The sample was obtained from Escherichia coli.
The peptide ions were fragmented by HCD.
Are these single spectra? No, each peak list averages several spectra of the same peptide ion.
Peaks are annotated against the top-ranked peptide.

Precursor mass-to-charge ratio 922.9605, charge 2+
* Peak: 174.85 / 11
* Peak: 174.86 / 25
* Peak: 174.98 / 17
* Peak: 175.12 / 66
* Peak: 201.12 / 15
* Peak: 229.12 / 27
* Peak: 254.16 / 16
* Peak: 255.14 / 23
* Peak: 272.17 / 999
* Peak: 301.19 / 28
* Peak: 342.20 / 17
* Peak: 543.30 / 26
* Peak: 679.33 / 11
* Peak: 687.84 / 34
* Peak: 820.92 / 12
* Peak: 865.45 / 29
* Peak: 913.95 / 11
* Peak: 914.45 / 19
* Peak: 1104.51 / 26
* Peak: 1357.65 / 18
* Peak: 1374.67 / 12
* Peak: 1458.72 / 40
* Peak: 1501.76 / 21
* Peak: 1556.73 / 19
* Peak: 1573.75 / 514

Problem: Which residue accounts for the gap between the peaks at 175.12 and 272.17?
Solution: Spacing 97.05 -> proline (P), residue mass 97.05.

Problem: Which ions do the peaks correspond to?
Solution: 175.12 = y1, 272.17 = y2, 543.30 = y4, 1374.67 = y12, 687.84 = y12++, 865.45 = y15++, 229.12 = b2, 342.20 = b3, 1458.72 = b13, 1573.75 = b14, 254.16 = y2-H2O, 255.14 = y2-NH3, 1357.65 = y12-NH3, 679.33 = y12-NH3++, 1556.73 = b14-NH3, 201.12 = a2, 913.95 = precursor-H2O++, 914.45 = precursor-NH3++

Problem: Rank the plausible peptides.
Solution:
1. DILEPGTLQGYDRDPR (confidence 0.99)

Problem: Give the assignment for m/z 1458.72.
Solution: It is b13 at m/z 1458.72: the first 13 residues (DILEPGTLQGYDR), charge 1+.

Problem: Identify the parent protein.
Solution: Glutamine synthetase (glnA, P0A9C5), residues 91 to 106.

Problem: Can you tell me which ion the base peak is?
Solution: The peak at m/z 272.17 comes from y2, that is, the last 2 residues (PR), charge 1+.

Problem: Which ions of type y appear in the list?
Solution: y1, y2, y4, y12 and y15.